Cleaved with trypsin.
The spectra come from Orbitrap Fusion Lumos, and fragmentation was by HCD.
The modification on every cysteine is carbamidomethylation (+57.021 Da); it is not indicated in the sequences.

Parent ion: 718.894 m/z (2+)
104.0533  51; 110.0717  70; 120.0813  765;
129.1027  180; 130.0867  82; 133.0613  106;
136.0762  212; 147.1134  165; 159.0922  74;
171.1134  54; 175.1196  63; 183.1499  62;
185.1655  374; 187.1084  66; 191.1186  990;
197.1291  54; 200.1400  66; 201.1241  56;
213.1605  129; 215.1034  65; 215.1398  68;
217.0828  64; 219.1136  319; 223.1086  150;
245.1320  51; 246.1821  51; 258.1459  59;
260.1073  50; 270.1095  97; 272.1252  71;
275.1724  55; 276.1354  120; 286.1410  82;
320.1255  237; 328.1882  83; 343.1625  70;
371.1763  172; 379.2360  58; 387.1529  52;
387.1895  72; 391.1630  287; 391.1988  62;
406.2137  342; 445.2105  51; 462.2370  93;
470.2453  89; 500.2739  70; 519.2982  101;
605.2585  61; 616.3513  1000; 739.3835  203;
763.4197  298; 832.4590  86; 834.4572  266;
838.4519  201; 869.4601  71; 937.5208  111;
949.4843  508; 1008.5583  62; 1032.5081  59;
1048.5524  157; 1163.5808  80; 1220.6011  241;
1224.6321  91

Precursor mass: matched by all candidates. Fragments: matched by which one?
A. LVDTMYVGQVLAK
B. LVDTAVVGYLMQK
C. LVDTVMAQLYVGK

It's B: LVDTAVVGYLMQK.

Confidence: 99%
Interpreted peaks:
- y1 +K, 147.1134
- y2 +Q, 275.1724
- y3 +M, 406.2137
- y4 +L, 519.2982
- y6 +GY, 739.3835
- y7 +V, 838.4519
- y8 +V, 937.5208
- y9 +A, 1008.5583
- y11 +DT, 1224.6321
- b2 +LV, 213.1605
- b3 +D, 328.1882
- b5 +TA, 500.2739
- y1-H2O, 129.1027
- y1-NH3, 130.0867
- y2-NH3, 258.1459
- a2, 185.1655
- int VDTA, 387.1895
- immonium M, 104.0533
- immonium Y, 136.0762